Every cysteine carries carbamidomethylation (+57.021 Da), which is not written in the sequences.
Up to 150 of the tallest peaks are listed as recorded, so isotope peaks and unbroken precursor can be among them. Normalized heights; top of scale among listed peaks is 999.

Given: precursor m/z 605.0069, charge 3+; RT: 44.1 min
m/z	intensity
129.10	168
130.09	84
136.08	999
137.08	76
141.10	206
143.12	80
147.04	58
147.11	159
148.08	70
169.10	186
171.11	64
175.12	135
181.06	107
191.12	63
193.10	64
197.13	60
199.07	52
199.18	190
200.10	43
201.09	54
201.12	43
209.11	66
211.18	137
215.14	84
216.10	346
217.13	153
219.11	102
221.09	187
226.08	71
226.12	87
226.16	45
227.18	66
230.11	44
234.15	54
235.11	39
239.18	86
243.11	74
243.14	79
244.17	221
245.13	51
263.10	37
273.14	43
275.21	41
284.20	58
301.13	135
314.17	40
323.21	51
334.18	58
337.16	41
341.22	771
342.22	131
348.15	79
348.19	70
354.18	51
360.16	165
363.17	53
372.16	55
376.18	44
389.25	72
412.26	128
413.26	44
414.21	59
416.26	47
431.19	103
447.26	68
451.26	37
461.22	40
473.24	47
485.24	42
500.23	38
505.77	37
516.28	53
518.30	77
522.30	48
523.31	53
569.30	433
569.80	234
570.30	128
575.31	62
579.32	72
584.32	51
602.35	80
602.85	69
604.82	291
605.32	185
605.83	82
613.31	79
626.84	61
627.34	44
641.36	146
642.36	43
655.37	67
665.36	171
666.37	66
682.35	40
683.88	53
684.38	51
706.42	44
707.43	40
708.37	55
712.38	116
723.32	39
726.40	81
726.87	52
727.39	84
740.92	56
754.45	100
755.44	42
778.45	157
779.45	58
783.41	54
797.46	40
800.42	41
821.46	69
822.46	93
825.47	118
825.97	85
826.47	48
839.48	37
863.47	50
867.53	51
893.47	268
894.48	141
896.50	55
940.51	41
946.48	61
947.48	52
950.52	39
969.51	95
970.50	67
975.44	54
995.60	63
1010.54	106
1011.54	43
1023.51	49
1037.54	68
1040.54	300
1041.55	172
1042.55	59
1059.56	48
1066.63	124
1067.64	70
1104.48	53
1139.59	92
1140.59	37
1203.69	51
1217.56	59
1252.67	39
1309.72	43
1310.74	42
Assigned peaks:
147.11  y1
244.17  y2
341.22  y3
171.11  y3^2
412.26  y4
641.36  y6
754.45  y7
867.53  y8
995.60  y9
1066.63  y10
1203.69  y11
602.35  y11^2
683.88  y12^2
825.47  y15^2
221.09  b2
334.18  b3
447.26  b4
946.48  b8
1059.56  b9
129.10  y1-H2O
130.09  y1-NH3
226.16  y2-H2O
323.21  y3-H2O
800.42  b7-H2O
193.10  a2
284.20  internal-GLI
414.21  internal-IYH
500.23  internal-YHAQ
136.08  Imm-Y
137.08  Imm-Y 13C
342.22  y3 13C
413.26  y4 13C
602.85  y11^2 13C
642.36  y6 13C
684.38  y12^2 13C
825.97  y15^2 13C
826.47  y15^2 13C2
947.48  b8 13C
1067.64  y10 13C
Peptide: YGLIYHAQLITQAPPK
Confidence: 99%
Other candidates: none found
Molecular formula: C86H133N21O22
Monoisotopic mass: 1811.9934 Da
Precursor error: +3.0 ppm
Explained intensity: 34%
Bond coverage: 14 of 15
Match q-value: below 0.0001
Measured neutral mass: 1811.999 Da
Residues whose order the peaks leave open: T11-Q12

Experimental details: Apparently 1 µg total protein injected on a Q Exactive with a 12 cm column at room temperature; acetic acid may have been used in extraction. Digestion: trypsin. Fragment ions were generated by HCD.